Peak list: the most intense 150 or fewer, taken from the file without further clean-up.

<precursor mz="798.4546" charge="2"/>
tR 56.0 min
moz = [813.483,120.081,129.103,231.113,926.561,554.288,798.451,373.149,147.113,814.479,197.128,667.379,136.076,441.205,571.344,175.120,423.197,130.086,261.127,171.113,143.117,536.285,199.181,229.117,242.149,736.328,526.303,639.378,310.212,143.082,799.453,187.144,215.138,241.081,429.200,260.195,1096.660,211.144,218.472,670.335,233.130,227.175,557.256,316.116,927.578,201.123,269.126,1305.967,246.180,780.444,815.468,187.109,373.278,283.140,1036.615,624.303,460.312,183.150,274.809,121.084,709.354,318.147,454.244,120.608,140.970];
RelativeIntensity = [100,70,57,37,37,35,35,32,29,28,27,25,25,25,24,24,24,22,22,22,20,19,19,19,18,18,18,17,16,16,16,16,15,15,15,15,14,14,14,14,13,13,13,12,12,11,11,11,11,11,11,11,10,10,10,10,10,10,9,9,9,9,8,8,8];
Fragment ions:
y1 +K	147.113
y2 +L	260.195
y3 +L	373.278
y9	813.483
y10 +L	926.561
y12 +GI	1096.660
b2 +AA	143.082
b3 +V	242.149
b6 +EEG	557.256
b7 +I	670.335
y1-H2O	129.103
y1-NH3	130.086
precursor²⁺	798.451
internal PGGG	269.126
internal AVEE	429.200
internal PGGGTA	441.205
y9 iso1	814.479
Candidate: AAVEEGILPGGGTALLK (99%)
Modifications: none | Elemental formula: C71H122N18O23 | Calculated mass: 1594.8930 Da | Precursor mass error: +1.0 ppm | Explained intensity: 36%

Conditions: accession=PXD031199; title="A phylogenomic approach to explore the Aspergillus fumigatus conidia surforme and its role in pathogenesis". Sample conditions: material: conidial surface peptides (trypsin shaving); medium: potato dextrose agar. The proteins underwent trypsin digestion. The mass spectrometer was Q Exactive HF.